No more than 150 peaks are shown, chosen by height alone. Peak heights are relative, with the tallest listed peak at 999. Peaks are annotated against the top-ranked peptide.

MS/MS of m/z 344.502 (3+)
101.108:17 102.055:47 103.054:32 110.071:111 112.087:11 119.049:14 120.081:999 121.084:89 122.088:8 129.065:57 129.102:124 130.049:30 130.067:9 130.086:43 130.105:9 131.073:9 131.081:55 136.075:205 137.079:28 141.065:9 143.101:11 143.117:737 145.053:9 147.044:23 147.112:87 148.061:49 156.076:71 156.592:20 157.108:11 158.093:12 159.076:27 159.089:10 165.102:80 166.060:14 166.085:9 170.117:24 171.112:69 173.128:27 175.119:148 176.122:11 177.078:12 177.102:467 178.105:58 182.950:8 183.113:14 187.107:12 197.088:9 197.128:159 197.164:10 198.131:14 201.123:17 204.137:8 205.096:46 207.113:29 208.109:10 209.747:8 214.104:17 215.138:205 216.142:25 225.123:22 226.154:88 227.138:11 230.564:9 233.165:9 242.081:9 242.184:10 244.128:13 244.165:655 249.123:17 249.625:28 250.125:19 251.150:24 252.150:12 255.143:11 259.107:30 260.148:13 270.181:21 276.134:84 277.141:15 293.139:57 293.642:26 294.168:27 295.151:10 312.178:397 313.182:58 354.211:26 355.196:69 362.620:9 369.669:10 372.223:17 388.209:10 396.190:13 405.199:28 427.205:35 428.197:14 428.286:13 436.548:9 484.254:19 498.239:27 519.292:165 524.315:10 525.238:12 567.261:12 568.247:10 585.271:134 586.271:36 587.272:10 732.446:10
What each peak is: 175.12 y1 | 312.18 y2 | 156.59 y2 2+ | 427.21 y3 | 214.10 y3 2+ | 498.24 y4 | 249.63 y4 2+ | 585.27 y5 | 293.14 y5 2+ | 205.10 b2 | 157.11 y1-H2O | 158.09 y1-NH3 | 294.17 y2-H2O | 295.15 y2-NH3 | 567.26 y5-H2O | 568.25 y5-NH3 | 405.20 y7-H2O 2+ | 177.10 a2 | 131.08 int(SA-CO) | 141.07 int(SA-H2O) | 159.08 int(SA) | 173.13 int(IS-CO) | 183.11 int(IS-H2O) | 201.12 int(IS) | 102.06 E immonium | 110.07 H immonium | 112.09 R-NH3 immonium | 120.08 F immonium | 121.08 F immonium isotope | 122.09 F immonium 2nd isotope | 176.12 y1 isotope | 178.11 a2 isotope | 250.13 y4 2+ isotope | 293.64 y5 2+ isotope | 313.18 y2 isotope | 586.27 y5 isotope | 587.27 y5 2nd isotope
Call: GFEISADHR 99%
Mods: none | Formula: C44H66N14O15 | Monoisotopic mass: 1030.4832 Da | Share of listed intensity explained: 45% | Backbone bonds with an ion: 6 of 8 | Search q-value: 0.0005 | Observed mass: 1030.484 Da

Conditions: Digestion enzyme: trypsin. Acquisition details: instrument Q Exactive, fragmentation HCD.